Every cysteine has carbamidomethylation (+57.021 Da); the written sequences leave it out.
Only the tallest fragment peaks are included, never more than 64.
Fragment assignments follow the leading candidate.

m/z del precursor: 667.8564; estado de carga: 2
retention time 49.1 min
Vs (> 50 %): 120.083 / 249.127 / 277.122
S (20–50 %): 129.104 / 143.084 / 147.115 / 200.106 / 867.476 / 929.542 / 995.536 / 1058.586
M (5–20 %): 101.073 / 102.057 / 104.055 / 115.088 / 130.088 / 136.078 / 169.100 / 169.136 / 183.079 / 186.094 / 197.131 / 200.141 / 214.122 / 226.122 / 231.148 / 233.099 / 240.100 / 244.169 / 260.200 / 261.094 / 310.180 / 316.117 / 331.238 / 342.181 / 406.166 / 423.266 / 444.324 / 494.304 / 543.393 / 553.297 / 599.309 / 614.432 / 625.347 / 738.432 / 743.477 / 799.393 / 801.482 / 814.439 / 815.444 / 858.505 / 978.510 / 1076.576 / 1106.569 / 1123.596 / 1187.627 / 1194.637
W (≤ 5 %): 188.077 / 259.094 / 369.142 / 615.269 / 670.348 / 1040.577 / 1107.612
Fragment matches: 147.115 y(1)+, 260.200 y(2)+, 331.238 y(3)+, 444.324 y(4)+, 543.393 y(5)+, 614.432 y(6)+, 743.477 y(7)+, 858.505 y(8)+, 929.542 y(9)+, 1058.586 y(10)+, 1187.627 y(11)+, 277.122 b(2)+, 406.166 b(3)+, 129.104 y(1)-H2O+, 130.088 y(1)-NH3+, 1040.577 y(10)-H2O+, 249.127 a(2)+, 259.094 int(EE), 316.117 int(EAD), 102.057 imm. E, 120.083 imm. F
Possible peptides:
1. FEEADEAVLAIK	almost certain, 99%
Elemental formula: C60H95N13O21 | Mass error: +16.2 ppm | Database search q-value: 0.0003 | Protein: D-alanine--D-alanine ligase (ddl, A0A5F0MGW6) | Neutral mass: 1333.698 Da | Order not fixed by the main ion series: none

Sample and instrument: Experimental condition: material: bacterial cells; medium: meat simulation medium; time: exponential growth phase. Cleaved with trypsin. MS/MS on Q Exactive HF-X, fragmentation by HCD.